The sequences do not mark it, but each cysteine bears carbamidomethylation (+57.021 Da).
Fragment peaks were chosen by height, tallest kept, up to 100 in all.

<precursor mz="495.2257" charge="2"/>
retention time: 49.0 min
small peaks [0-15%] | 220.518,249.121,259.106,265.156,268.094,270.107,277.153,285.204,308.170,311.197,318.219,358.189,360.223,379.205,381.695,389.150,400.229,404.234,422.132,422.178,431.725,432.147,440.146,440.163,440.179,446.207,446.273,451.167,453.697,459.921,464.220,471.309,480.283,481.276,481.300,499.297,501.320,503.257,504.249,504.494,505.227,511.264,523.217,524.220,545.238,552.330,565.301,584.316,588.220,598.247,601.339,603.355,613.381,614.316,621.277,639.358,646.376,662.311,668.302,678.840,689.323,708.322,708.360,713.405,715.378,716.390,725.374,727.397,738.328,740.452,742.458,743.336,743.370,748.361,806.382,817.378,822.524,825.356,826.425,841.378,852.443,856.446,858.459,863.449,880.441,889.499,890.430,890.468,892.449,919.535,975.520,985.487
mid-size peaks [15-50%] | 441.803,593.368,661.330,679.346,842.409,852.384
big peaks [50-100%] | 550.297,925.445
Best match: M[Oxidation]YEFLDR - 0.90
Modified residues: oxidation on M1
Chemical formula: C44H64N10O14S
Calculated mass: 988.4324 Da
Bonds covered: 3 of 6
Taxon: Flavobacterium johnsoniae
Measured neutral mass: 988.437 Da
Assigned peaks:
y4	550.297
y5	679.346
y6	842.409
b3	440.146
y5-H2O	661.330
y5-NH3	662.311
b3-H2O	422.132
b4-CH4SO	523.217
internal-YEF	440.179
internal-EFLD	505.227
Probable co-eluting peptide: RKDVDEFIYIGK, 3+, precursor 494.94. Ions: b2 285.204, b3 400.229, y4 480.283, b4 499.297, y5 593.368, b6 743.370

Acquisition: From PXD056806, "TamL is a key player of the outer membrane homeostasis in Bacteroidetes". The material is from Flavobacterium johnsoniae. The digesting enzyme was trypsin. Data were collected on timsTOF Pro.